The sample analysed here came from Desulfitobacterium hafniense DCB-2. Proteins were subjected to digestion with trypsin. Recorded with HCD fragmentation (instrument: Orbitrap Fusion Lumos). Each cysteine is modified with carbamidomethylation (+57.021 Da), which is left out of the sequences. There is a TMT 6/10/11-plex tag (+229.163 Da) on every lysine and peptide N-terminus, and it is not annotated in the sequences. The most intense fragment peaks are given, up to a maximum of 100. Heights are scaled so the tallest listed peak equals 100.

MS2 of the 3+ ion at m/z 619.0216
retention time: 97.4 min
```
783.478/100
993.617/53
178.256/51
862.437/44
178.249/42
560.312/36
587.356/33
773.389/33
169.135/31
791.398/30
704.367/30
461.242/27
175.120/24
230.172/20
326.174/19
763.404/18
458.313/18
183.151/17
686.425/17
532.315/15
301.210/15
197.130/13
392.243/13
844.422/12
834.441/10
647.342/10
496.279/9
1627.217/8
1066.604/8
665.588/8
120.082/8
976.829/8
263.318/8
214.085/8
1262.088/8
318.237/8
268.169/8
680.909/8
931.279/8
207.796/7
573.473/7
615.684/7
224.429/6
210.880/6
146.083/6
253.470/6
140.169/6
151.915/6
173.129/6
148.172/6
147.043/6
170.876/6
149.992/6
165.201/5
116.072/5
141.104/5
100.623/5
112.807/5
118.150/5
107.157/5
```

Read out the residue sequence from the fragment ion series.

The precursor ion (m/z 619.0216, charge 3+) has a neutral mass of 1854.043 Da.

Start at 19.018 (water plus a proton) and follow the y series from the C-terminus:
y1 175.120: +156.102 = R
y? 458.313: +283.193 = unidentified residues
y? 587.356: +129.043 = E
y? 686.425: +99.069 = V
y? 783.478: +97.053 = P
y? 993.617: +210.139 = perhaps L/I + P (order unknown)
Delta mass, final y ion to intact peptide (MH+): 861.43 = unidentified residues

Reading the b ions from the N-terminus, with a proton (1.007) as the start:
b1 301.210: +300.203 = A with the terminal +229.16
b2 461.242: +160.032 = C(+57.02)
b3 560.312: +99.070 = V
b4 647.342: +87.030 = S
b5 704.367: +57.025 = G
b6 791.398: +87.031 = S
b7 862.437: +71.039 = A

Sequence with mass gaps: ACVSGSA[210.139]PVE[283.193]R.

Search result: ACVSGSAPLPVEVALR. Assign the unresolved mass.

Gap 210.139 -> PL (210.137)
Gap 283.193 -> VAL (283.190)
The peptide's calculated mass is 1854.024 Da.

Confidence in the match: near certain
Peak assignments:
| m/z | ion |
|---|---|
| 169.135 | int(PV-28) |
| 175.120 | y1 |
| 197.130 | int(PV) |
| 230.172 | tag ion |
| 301.210 | b1 |
| 326.174 | int(PVE) |
| 392.243 | y7^2+ |
| 458.313 | y4 |
| 461.242 | b2 |
| 496.279 | int(PVEVA) |
| 532.315 | a3 |
| 560.312 | b3 |
| 587.356 | y5 |
| 647.342 | b4 |
| 686.425 | y6 |
| 704.367 | b5 |
| 763.404 | a6 |
| 773.389 | b6-18 |
| 783.478 | y7 |
| 791.398 | b6 |
| 834.441 | a7 |
| 844.422 | b7-18 |
| 862.437 | b7 |
| 993.617 | y9 |